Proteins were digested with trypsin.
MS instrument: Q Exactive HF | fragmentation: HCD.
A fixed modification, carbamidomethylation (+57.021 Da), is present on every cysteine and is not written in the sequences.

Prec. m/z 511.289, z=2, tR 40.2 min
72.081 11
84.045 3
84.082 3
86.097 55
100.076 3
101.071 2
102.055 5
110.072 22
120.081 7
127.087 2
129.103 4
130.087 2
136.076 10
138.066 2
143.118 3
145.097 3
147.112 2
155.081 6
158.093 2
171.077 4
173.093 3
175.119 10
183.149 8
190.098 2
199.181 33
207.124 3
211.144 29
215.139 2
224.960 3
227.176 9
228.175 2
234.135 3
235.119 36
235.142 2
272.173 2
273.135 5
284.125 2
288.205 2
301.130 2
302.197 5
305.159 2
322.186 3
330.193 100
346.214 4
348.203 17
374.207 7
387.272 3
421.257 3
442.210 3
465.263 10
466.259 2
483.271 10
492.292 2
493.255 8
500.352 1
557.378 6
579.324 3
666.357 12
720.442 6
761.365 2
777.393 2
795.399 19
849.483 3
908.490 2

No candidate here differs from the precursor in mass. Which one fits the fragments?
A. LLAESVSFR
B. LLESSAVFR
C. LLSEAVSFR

B
How many b and y ions match? 5 for A, 9 for B and 6 for C.

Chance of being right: 0.99
Matched peaks: {"175.12": "y1", "322.19": "y2", "421.26": "y3", "492.29": "y4", "579.32": "y5", "666.36": "y6", "795.40": "y7", "908.49": "y8", "227.18": "b2", "158.09": "y1-NH3", "305.16": "y2-NH3", "777.39": "y7-H2O", "199.18": "a2", "72.08": "Imm-V", "84.05": "Imm-E-H2O", "86.10": "Imm-L/I", "102.06": "Imm-E", "120.08": "Imm-F"}